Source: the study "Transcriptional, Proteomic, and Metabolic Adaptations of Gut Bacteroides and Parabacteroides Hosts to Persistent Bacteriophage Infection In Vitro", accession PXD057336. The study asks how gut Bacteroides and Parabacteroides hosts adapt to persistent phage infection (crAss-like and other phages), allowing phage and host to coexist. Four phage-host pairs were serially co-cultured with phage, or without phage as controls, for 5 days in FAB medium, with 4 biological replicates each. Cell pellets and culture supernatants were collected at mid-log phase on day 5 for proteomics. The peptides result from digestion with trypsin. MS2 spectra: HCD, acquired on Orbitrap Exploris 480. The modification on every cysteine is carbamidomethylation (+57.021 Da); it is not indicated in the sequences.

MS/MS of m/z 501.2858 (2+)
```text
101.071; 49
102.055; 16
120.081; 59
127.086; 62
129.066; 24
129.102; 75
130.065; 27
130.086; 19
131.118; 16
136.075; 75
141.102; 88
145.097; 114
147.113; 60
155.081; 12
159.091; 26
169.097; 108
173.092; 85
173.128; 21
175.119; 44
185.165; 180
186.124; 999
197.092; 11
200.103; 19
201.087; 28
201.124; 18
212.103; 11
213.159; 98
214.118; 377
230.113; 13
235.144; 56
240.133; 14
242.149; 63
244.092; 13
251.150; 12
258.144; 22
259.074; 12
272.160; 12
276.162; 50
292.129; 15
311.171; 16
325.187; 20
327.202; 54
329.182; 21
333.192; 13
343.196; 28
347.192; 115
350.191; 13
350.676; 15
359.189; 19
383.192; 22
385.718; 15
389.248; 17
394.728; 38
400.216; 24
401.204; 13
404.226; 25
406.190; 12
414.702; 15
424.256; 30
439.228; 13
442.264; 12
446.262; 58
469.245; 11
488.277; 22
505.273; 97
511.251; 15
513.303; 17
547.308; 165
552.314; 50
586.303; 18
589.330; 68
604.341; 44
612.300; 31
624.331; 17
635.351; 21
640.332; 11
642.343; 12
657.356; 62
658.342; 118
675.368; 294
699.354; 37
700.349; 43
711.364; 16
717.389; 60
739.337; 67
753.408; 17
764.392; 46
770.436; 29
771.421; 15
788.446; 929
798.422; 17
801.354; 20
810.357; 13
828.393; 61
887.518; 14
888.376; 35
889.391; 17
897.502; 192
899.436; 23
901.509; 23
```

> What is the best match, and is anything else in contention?
1. NVIQTVAEK, probability 0.99

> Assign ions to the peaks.
101.07	Imm-Q
102.06	Imm-E
129.10	y1-H2O
130.09	y1-NH3
147.11	y1
173.09	internal AE-CO
173.13	internal TV-CO
185.17	internal VI-CO
186.12	a2
197.09	b2-NH3
201.09	internal AE
201.12	internal TV
212.10	internal QT-H2O
213.16	internal VI
214.12	b2
230.11	internal QT
242.15	internal IQ
258.14	y2-H2O
272.16	internal TVA
325.19	internal IQT-H2O
327.20	b3
329.18	y3-H2O
343.20	internal IQT
347.19	y3
394.73	y7²⁺
400.22	internal QTVA
401.20	internal TVAE
442.26	internal VIQT
446.26	y4
547.31	y5
657.36	y6-H2O
658.34	y6-NH3
675.37	y6
770.44	y7-H2O
771.42	y7-NH3
788.45	y7
887.52	y8
Likely co-fragmented peptide: IHTSFNQAVTATGR, 3+, precursor 501.60. Ions: y1 175.12, b2 251.15, y4 404.23, b4 439.23, y5 505.27, y6 604.34, b8 899.44